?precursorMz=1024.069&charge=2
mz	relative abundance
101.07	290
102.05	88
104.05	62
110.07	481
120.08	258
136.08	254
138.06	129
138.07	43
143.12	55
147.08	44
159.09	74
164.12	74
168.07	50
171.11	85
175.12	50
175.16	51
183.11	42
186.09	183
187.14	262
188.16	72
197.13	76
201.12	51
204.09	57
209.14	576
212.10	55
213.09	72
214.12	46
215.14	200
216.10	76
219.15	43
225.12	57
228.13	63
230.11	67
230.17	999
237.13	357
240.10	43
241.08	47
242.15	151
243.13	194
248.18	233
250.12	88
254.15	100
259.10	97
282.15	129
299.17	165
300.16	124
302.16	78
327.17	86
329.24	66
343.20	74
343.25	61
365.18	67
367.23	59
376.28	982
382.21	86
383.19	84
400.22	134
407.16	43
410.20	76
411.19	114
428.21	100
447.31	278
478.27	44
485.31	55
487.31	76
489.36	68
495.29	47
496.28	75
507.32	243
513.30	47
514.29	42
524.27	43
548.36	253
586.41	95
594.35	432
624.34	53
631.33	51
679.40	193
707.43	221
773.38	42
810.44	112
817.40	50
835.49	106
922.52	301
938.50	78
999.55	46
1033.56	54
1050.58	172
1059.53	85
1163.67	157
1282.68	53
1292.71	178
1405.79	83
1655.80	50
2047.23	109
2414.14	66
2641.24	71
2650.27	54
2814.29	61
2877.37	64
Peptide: TLQGLEIELQSQLSMK[TMT6plex] [probable]; else TIQGLEIELQSQLSMK[TMT6plex] [outside chance]
Mods: a TMT 6/10/11-plex tag on K16; Calculated mass: 2046.1234 Da; Explained intensity: 46%; Bonds covered: 14 of 15; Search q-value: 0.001; Order not fixed by the main ion series: T1-L2
Matched peaks (first sequence): 376.28 y1, 507.32 y2, 594.35 y3, 707.43 y4, 835.49 y5, 922.52 y6, 1050.58 y7, 1163.67 y8, 1292.71 y9, 1405.79 y10, 215.14 b2, 343.20 b3, 400.22 b4, 513.30 b5, 1033.56 y7-NH3, 197.13 b2-H2O, 382.21 b4-H2O, 383.19 b4-NH3, 495.29 b5-H2O, 496.28 b5-NH3, 624.34 b6-H2O, 187.14 a2, 485.31 a5, 282.15 int(GLE-H2O), 299.17 int(LQG), 300.16 int(GLE), 428.21 int(QGLE), 101.07 Imm-Q, 102.05 Imm-E, 104.05 Imm-M, 230.17 intact tag

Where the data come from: Taxon: Homo sapiens. Pilot study mapping proteome and phosphoproteome changes in Barrett's esophagus lesions versus paired adjacent normal squamous tissue and biopsies from non-Barrett's patients. Two cohorts of ten biopsies each (discovery, deeply fractionated; validation, shallow) were TMT-multiplexed, with phosphopeptide enrichment. Conditions of this sample: material: esophageal biopsy; multiplexed: Barrett's esophagus, paired adjacent normal and non-Barrett's control biopsies. For digestion, trypsin was used. MS instrument: Q Exactive HF-X. Multiply charged fragments may be listed at their singly charged m/z, since the data were charge-deconvoluted.